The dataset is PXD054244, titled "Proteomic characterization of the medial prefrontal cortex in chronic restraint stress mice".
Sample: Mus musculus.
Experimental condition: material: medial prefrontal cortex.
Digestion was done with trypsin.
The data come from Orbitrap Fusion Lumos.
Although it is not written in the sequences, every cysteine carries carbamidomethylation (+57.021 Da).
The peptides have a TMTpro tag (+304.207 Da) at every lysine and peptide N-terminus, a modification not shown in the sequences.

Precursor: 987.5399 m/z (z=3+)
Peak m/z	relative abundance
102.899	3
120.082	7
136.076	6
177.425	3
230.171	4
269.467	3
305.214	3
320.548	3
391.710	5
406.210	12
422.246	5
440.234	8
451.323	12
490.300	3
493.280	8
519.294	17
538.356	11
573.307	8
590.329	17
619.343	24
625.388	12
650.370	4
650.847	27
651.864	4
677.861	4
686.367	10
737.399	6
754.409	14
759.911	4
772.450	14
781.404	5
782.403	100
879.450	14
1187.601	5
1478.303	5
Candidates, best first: {"GQEYPPPNLAFLEVLSEFSSK": 0.90}
Precursor mass error: +5.1 ppm; Bond coverage: 9 of 20; Protein match: Cohesin subunit SA-1 (Stag1, Q9D3E6); Protein positions: 993-1013; Organism: Mus musculus; Neutral mass: 2959.598 Da; Order taken from the database: G1-Q2, P6-N8, L9-E17
Interpreted peaks: 782.40 b4 | 619.34 b3 | 519.29 int(PPPNL) | 590.33 int(PPPNLA) | 879.45 b5 | 772.45 y4 | 754.41 a4 | 406.21 int(PPPN) | 451.32 y1 | 625.39 y3 | 538.36 y2 | 493.28 int(PPNLA) | 120.08 imm F | 136.08 imm Y | 422.25 int(PPNL) | 1187.60 b8 | 305.21 tag ion | 490.30 b2